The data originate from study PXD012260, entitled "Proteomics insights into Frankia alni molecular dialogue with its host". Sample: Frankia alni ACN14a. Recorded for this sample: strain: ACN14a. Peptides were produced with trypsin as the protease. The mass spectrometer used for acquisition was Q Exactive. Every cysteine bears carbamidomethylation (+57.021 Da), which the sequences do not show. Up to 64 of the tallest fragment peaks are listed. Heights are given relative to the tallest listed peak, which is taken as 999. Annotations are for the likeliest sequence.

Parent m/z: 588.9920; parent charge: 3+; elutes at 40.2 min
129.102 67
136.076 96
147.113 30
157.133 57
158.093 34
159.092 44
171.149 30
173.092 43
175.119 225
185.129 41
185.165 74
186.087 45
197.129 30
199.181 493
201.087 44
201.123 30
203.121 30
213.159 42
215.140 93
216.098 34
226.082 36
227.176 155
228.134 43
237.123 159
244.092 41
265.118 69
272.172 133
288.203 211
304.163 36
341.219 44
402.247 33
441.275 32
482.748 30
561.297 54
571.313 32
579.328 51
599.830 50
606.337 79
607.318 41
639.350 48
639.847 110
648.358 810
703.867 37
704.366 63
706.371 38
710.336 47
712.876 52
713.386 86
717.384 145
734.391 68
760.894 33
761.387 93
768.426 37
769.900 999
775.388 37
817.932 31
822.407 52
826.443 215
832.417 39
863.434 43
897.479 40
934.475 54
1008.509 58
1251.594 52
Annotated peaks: y1 +R = 175.119, y2 +L = 288.203, y5 +SGE = 561.297, y7 +GV = 717.384, y8 +D = 832.417, y11 2+ +PRL = 599.830, y12 2+ +P = 648.358, y13 2+ +E = 712.876, y14 2+ +N = 769.900, y15 2+ +I = 826.443, b2 +II = 227.176, b3 +N = 341.219, y1-NH3 = 158.093, y12-H2O 2+ = 639.350, y12-NH3 2+ = 639.847, y13-H2O 2+ = 703.867, y13-NH3 2+ = 704.366, y14-H2O 2+ = 760.894, y14-NH3 2+ = 761.387, y15-NH3 2+ = 817.932, a2 = 199.181, NE-CO internal = 216.098, NE-H2O internal = 226.082, IN internal = 228.134, NE internal = 244.092, PPRLD internal = 579.328
ID: IINEPPRLDGVSGELR
Certainty: confident
Modified residues: none
Molecular formula: C76H129N23O25
Monoisotopic mass: 1763.9530 Da
Intensity explained: 67%
Backbone bonds with an ion: 10 of 15
Observed mass: 1763.954 Da
Probably co-isolated: ELAEQGFGGLR (2+, m/z 588.80): y4 = 402.247, y6 = 606.337, y7 = 734.391, y8 = 863.434, y9 = 934.475